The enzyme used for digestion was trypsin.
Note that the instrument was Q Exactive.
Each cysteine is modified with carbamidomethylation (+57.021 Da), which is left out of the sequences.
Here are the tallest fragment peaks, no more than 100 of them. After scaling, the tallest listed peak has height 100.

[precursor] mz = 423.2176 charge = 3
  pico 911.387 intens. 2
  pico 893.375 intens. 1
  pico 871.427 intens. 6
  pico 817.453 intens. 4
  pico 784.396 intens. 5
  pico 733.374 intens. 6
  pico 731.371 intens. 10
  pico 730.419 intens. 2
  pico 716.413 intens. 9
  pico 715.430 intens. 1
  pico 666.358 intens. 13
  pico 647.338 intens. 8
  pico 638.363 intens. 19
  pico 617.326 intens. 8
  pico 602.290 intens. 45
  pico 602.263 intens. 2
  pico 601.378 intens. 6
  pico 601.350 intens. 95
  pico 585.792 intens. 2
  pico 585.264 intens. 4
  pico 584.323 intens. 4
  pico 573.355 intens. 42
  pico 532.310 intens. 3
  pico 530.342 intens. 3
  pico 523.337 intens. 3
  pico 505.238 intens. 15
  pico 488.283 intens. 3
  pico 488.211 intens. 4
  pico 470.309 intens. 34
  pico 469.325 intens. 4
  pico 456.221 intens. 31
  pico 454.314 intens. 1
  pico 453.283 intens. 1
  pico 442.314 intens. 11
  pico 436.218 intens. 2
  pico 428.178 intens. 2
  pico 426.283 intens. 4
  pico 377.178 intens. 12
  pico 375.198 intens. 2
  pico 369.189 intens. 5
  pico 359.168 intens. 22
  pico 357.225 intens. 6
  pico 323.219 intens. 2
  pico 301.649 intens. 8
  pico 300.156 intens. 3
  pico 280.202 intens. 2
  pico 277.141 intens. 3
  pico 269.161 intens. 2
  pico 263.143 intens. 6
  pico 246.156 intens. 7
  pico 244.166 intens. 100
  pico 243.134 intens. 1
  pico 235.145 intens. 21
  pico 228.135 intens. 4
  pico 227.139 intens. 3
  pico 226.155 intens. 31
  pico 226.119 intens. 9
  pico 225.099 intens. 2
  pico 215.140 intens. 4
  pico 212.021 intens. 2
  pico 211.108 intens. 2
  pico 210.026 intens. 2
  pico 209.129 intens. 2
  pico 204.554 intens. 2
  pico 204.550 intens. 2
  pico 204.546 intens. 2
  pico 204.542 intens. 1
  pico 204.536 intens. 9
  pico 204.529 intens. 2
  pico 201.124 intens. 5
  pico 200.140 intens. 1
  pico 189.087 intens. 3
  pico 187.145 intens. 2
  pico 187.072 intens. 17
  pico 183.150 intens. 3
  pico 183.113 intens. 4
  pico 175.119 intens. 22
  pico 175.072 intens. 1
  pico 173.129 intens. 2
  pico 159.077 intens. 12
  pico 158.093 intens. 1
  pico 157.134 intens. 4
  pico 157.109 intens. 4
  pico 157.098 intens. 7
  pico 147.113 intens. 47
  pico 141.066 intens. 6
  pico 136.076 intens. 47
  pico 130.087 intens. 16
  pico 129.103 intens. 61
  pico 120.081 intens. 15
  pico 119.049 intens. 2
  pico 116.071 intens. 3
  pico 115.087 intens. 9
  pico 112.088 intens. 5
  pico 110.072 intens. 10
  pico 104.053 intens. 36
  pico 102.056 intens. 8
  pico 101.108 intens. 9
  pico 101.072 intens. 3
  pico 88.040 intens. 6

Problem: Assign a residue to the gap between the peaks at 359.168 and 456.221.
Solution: For a gap of 97.053, the match is proline (P), with residue mass 97.053.

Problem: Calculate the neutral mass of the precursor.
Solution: Take the m/z, subtract 1.00728, multiply what remains by 3, and you get 1266.631 Da.

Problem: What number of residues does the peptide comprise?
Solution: Residue count: 11.

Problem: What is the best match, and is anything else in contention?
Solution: DSRPPIPQSDR - confident, 99%

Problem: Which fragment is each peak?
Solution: 602.290: y5; 456.221: b4; 359.168: b3; 175.119: y1; 638.363: a6; 505.238: y4; 666.358: b6; 377.178: y3; 301.649: y5++; 88.040: a1; 112.088: immonium R-NH3; 488.211: y4-NH3; 585.264: y5-NH3; 157.109: y1-H2O; 277.141: b5++; 101.072: immonium Q; 175.072: a2; 158.093: y1-NH3

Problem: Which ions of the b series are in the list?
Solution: b3, b4, b5 and b6.